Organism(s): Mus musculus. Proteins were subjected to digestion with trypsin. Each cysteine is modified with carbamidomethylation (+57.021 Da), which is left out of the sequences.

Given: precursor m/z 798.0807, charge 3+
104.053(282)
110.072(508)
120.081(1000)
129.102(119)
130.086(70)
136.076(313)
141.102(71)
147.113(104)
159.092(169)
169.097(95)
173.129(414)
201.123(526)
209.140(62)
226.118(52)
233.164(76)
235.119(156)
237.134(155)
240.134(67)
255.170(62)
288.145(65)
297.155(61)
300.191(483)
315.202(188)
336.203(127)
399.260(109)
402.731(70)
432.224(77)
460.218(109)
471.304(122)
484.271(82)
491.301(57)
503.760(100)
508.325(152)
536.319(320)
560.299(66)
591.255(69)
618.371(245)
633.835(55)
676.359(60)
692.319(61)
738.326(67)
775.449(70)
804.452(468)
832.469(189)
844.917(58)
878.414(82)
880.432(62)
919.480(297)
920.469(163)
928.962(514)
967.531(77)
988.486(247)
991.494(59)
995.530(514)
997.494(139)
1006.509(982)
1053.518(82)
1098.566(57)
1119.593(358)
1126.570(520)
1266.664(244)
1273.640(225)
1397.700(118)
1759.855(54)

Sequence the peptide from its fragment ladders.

Taking the precursor at m/z 798.0807 with its charge of 3+, we get a neutral mass of 2391.220 Da.

From the C-terminus, the y series, with water plus one proton (19.018) as its origin:
y1 147.113: +128.095 = K
y3 315.202: +168.089 = a mass that would fit A + P
y4 471.304: +156.102 = R
y5 618.371: +147.067 = F
y6 804.452: +186.081 = W
y7 919.480: +115.028 = D
y8 1006.509: +87.029 = S
y9 1119.593: +113.084 = L/I
y10 1266.664: +147.071 = F
y11 1397.700: +131.036 = M
y 1759.855: +362.155 = residues not identified by this step
The whole peptide (MH+) lies 632.37 above the last y ion, matching residues not identified by this step

For the b series, read from the N-terminus and start from a proton (1.007):
b2 201.123: +200.116 = a mass that would fit L/I + S, or T + V
b3 300.191: +99.068 = V
b4 399.260: +99.069 = V
b5 536.319: +137.059 = H
b 775.449: +239.130 = residues not identified by this step
b 832.469: +57.020 = G
b 995.530: +163.061 = Y
b 1126.570: +131.040 = M
b 1273.640: +147.070 = F

Between the cleavages of b 536.319 and y 1759.855, by the precursor mass: 97.06 = P
Between the cleavages of b 775.449 and y 1759.855, by the precursor mass: 142.07 = perhaps A + A

So far the sequence reads <200.116>VVHP<142.07>GYMFLSDWFR<168.089>K, with masses in place of the unread parts. L is written for L/I.

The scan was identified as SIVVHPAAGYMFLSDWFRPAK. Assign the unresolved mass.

200.116 = SI (calculated 200.116)
142.07 = AA (calculated 142.074)
168.089 = PA (calculated 168.090)
Calculated mass 2391.220 Da; observed 2391.220 Da.

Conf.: 99%
Assignments: 147.113 y1; 315.202 y3; 471.304 y4; 618.371 y5; 804.452 y6; 402.731 y6++; 919.480 y7; 1006.509 y8; 503.760 y8++; 1119.593 y9; 560.299 y9++; 1266.664 y10; 633.835 y10++; 1397.700 y11; 844.917 y14++; 1759.855 y15; 880.432 y15++; 928.962 y16++; 997.494 y17++; 201.123 b2; 300.191 b3; 399.260 b4; 536.319 b5; 775.449 b8; 832.469 b9; 995.530 b10; 1126.570 b11; 1273.640 b12; 129.102 y1-H2O; 130.086 y1-NH3; 173.129 a2; 508.325 a5; 967.531 a10; 141.102 int(PA-CO); 169.097 int(PA); 209.140 int(VH-CO); 235.119 int(HP); 237.134 int(VH); 240.134 int(PAA); 297.155 int(PAAG); 336.203 int(VVH); 460.218 int(PAAGY); 591.255 int(PAAGYM); 104.053 imm M; 110.072 imm H; 120.081 imm F; 136.076 imm Y; 159.092 imm W